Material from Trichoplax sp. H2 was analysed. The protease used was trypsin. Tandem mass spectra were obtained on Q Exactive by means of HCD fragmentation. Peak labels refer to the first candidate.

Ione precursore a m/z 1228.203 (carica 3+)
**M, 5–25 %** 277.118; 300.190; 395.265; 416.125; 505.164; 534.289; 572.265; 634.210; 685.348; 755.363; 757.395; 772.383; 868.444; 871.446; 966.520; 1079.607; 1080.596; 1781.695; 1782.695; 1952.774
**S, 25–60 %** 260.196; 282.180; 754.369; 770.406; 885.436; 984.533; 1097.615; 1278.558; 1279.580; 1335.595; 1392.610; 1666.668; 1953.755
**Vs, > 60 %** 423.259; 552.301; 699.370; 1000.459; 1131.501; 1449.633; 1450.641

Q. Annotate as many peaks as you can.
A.
y2 +IK	260.196
y3 +Y	423.259
y4 +E	552.301
y5 +F	699.370
y6 +A	770.406
y7 +D	885.436
y8 +D	1000.459
y9 +M	1131.501
y10 +F	1278.558
y11 +G	1335.595
y12 +G	1392.610
y13 +G	1449.633
y15 +GC[+57.0215]	1666.668
y16 +D	1781.695
y18 +GN	1952.774
b3 +LVS	300.190
b8	871.446
b9 +L	984.533
b10 +I	1097.615
y4-18	534.289
b3-18	282.180
b4-18	395.265
b9-18	966.520
b10-18	1079.607
b10-17	1080.596
internal FE	277.118
y13 isotope	1450.641
y16 isotope	1782.695

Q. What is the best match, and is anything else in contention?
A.
- LVSLSEQNLIDC[+57.0215]SAAEGNDGC[+57.0215]GGGFMDDAFEYIK	0.99

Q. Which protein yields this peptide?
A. Cathepsin L (TRIADDRAFT_35658, B3RS81, Trichoplax adhaerens), residues 153 to 186.

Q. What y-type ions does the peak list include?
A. y2, y3, y4, y5, y6, y7, y8, y9, y10, y11, y12, y13, y15, y16 and y18.